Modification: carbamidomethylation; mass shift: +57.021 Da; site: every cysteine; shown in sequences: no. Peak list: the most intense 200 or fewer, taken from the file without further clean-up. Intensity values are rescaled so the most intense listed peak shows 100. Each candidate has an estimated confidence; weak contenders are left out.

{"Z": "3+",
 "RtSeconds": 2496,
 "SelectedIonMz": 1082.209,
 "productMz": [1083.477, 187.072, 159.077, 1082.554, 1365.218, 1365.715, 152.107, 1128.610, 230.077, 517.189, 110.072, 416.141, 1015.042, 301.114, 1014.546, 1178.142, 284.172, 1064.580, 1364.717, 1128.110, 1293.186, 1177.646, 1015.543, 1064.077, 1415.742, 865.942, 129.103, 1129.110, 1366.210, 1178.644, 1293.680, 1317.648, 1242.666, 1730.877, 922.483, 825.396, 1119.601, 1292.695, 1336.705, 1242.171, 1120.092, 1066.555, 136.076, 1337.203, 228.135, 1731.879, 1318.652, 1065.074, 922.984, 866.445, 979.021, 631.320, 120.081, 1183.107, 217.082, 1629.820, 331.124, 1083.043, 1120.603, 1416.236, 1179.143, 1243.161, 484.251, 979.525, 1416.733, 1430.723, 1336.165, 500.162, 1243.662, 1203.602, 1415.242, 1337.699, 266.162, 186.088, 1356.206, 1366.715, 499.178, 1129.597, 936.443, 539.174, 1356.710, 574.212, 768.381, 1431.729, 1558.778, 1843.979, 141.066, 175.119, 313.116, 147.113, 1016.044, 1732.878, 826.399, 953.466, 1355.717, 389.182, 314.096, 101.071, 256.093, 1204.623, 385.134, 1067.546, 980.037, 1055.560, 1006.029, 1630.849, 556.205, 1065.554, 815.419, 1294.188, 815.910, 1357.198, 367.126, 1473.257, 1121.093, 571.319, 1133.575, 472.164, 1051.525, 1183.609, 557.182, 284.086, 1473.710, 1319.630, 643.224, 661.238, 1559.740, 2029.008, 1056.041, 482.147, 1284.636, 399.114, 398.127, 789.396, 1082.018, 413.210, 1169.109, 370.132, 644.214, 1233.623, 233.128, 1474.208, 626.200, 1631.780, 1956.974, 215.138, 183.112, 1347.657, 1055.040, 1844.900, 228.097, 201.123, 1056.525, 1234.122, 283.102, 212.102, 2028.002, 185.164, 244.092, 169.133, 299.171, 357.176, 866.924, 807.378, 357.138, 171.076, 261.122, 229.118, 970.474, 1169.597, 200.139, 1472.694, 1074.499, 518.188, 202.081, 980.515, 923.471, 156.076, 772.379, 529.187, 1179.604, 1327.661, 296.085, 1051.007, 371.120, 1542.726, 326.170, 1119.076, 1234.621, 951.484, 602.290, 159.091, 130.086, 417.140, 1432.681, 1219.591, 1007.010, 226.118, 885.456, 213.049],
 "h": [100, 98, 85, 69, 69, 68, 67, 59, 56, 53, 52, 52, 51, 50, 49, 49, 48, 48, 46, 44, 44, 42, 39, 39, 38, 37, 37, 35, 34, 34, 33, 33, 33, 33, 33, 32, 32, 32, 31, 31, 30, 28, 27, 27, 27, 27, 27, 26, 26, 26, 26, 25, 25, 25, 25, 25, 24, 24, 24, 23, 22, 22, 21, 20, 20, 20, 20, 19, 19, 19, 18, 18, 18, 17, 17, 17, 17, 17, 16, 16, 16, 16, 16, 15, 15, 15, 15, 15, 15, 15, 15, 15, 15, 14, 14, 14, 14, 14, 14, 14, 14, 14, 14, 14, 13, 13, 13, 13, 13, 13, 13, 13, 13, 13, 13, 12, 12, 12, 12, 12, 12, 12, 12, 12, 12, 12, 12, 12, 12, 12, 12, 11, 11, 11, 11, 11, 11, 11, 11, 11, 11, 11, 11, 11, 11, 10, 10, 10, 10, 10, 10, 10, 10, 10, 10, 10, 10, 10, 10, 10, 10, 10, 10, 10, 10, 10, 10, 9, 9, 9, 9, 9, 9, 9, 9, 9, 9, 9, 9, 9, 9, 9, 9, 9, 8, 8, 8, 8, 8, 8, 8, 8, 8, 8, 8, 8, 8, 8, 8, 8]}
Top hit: DANDTGSTEVQVALLTAQINHLQGHFAEHK
Chance of being right: 0.99
Close rivals: n/a
Monoisotopic mass: 3243.5909 Da | Cleavages seen: 28 of 29 | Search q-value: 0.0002 | From protein: Small ribosomal subunit protein uS15 (rpsO, Q8X9M2) | Measured neutral mass: 3243.605 Da | Stretches of unproven order: D1-A2
Fragment matches: 147.11 = y1; 284.17 = y2; 413.21 = y3; 484.25 = y4; 631.32 = y5; 768.38 = y6; 825.40 = y7; 953.47 = y8; 1066.56 = y9; 1203.60 = y10; 1317.65 = y11; 1430.72 = y12; 1558.78 = y13; 1629.82 = y14; 815.42 = y14++; 1730.88 = y15; 865.94 = y15++; 1843.98 = y16; 922.48 = y16++; 979.02 = y17++; 1014.55 = y18++; 1064.08 = y19++; 1128.11 = y20++; 1177.65 = y21++; 1242.17 = y22++; 1292.70 = y23++; 1364.72 = y25++; 1415.24 = y26++; 187.07 = b2; 301.11 = b3; 416.14 = b4; 517.19 = b5; 574.21 = b6; 661.24 = b7; 129.10 = y1-H2O; 130.09 = y1-NH3; 266.16 = y2-H2O; 807.38 = y7-H2O; 936.44 = y8-NH3; 1006.03 = y18-NH3++; 1055.56 = y19-NH3++; 1119.60 = y20-NH3++; 1169.11 = y21-NH3++; 1355.72 = y25-H2O++; 283.10 = b3-H2O; 284.09 = b3-NH3; 398.13 = b4-H2O; 399.11 = b4-NH3; 499.18 = b5-H2O; 500.16 = b5-NH3; 556.21 = b6-H2O; 557.18 = b6-NH3; 643.22 = b7-H2O; 644.21 = b7-NH3; 1472.69 = b28-NH3++; 159.08 = a2; 186.09 = internal AN; 200.14 = internal VQ-CO; 201.12 = internal EV-CO; 202.08 = internal ND-CO; 215.14 = internal LT; 217.08 = internal DT; 228.14 = internal VQ; 229.12 = internal EV; 230.08 = internal ND; 299.17 = internal QVA; 313.12 = internal NDT-H2O; 331.12 = internal NDT; 357.18 = internal EVQ; 101.07 = immonium Q; 110.07 = immonium H; 120.08 = immonium F; 417.14 = b4 iso1; 518.19 = b5 iso1; 826.40 = y7 iso1; 866.45 = y15++ iso1; 922.98 = y16++ iso1; 979.53 = y17++ iso1; 1015.04 = y18++ iso1; 1015.54 = y18++ iso2; 1016.04 = y18++ iso3; 1064.58 = y19++ iso1; 1065.07 = y19++ iso2; 1128.61 = y20++ iso1; 1129.11 = y20++ iso2; 1178.14 = y21++ iso1; 1178.64 = y21++ iso2; 1179.14 = y21++ iso3; 1242.67 = y22++ iso1; 1243.16 = y22++ iso2; 1243.66 = y22++ iso3; 1293.19 = y23++ iso1; 1293.68 = y23++ iso2; 1294.19 = y23++ iso3; 1318.65 = y11 iso1; 1365.22 = y25++ iso1; 1365.72 = y25++ iso2; 1366.21 = y25++ iso3; 1415.74 = y26++ iso1; 1416.24 = y26++ iso2; 1416.73 = y26++ iso3; 1431.73 = y12 iso1; 1731.88 = y15 iso1; 1732.88 = y15 iso2

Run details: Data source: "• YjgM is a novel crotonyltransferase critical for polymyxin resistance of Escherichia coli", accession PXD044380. Source organism: Escherichia coli. Sample details: material: whole-cell protein; genotype: wild type; extract: crotonyl-lysine peptide enrichment. Digest: trypsin. These are HCD spectra acquired on Q Exactive.